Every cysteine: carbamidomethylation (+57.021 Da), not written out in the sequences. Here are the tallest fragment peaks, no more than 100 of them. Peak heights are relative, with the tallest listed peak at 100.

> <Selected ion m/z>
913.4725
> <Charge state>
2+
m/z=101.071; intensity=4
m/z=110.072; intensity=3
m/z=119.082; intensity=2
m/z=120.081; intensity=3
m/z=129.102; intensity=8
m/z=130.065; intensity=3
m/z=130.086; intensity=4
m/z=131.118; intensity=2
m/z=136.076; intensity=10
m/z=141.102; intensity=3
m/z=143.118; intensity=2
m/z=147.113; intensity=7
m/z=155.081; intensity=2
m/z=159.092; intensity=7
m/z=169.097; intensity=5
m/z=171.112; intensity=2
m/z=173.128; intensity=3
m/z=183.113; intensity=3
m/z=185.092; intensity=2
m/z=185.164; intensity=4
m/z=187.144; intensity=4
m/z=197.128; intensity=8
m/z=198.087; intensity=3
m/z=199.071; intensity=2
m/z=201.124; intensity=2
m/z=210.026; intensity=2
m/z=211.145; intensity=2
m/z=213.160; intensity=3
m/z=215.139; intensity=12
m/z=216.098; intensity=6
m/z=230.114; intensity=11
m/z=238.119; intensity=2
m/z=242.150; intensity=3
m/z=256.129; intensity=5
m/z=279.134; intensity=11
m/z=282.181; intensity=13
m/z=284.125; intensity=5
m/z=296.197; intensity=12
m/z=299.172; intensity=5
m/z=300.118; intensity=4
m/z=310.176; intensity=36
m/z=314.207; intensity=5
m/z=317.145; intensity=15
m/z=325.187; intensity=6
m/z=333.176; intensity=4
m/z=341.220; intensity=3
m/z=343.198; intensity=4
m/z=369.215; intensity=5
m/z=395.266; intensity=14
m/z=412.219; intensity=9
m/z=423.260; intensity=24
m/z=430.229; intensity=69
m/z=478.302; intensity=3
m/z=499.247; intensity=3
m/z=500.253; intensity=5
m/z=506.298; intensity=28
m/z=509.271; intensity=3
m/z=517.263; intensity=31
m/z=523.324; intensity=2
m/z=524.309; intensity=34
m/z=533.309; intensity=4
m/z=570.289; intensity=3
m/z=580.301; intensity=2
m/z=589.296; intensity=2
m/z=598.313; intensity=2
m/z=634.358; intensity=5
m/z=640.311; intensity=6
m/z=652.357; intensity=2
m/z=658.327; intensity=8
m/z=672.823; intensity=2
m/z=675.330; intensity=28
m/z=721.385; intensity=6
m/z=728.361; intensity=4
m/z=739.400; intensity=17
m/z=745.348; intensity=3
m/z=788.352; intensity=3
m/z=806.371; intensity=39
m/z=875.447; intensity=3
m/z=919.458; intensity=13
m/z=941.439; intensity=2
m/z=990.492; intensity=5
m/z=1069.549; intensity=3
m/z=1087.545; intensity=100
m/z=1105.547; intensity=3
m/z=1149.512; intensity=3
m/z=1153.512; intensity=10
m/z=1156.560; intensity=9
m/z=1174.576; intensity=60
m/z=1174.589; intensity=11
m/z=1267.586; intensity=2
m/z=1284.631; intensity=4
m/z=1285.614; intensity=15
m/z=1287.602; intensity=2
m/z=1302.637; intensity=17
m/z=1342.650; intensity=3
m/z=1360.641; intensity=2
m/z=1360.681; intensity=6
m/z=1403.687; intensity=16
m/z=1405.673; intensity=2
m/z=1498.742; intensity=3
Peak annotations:
y1 +K: 147.11
y3 +GE: 333.18
y4 +P: 430.23
y5 +S: 517.26
y7 +SA: 675.33
y8 +M: 806.37
y9 +I: 919.46
y10 +A: 990.49
y11 +P: 1087.55
y12 +S: 1174.58
y13 +Q: 1302.64
y14 +T: 1403.69
b3 +D[Dehydrated]IV: 310.18
b4 +L: 423.26
b5 +T: 524.31
b7 +QS: 739.40
y1-H2O: 129.10
y1-NH3: 130.09
y4-H2O: 412.22
y5-H2O: 499.25
y6-H2O: 570.29
y12-H2O: 1156.56
y13-H2O: 1284.63
y13-NH3: 1285.61
b5-H2O: 506.30
b6-H2O: 634.36
b7-H2O: 721.39
a2: 183.11
a3: 282.18
a4: 395.27
int(PA-CO): 141.10
int(PG): 155.08
int(PA): 169.10
int(SP): 185.09
int(IV-CO): 185.16
int(LT-CO): 187.14
int(LT-H2O): 197.13
int(QS-H2O): 198.09
int(IV): 213.16
int(LT): 215.14
int(QS): 216.10
int(TQ): 230.11
int(SPA-H2O): 238.12
int(SPA): 256.13
int(PGE): 284.13
int(VLT-H2O): 296.20
int(VLT): 314.21
int(TQS): 317.15
int(LTQ-H2O): 325.19
int(LTQ): 343.20
int(SPAI): 369.22
int(PAIMS): 500.25
imm Q: 101.07
Proposed peptide: D[Dehydrated]IVLTQSPAIMSASPGEK [probable, 85%]
Chemical formula: C79H132N20O27S | Theoretical neutral mass: 1824.9291 Da | Precursor mass error: +0.7 ppm | Share of listed intensity explained: 82% | Bonds covered: 13 of 17 | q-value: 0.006

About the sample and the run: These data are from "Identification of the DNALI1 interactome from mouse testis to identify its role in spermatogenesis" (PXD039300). Species: Mus musculus. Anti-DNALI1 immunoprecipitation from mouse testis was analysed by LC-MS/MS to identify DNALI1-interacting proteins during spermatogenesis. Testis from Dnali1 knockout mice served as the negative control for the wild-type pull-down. Sample conditions: material: testis; genotype: wild type; treatment: anti-DNALI1 immunoprecipitation; extract: anti-DNALI1 immunoprecipitate; method: Orbitrap Fusion HCD DDA. For digestion, trypsin was used. Where isotope peaks gave a fragment's charge, it was converted to its singly charged m/z.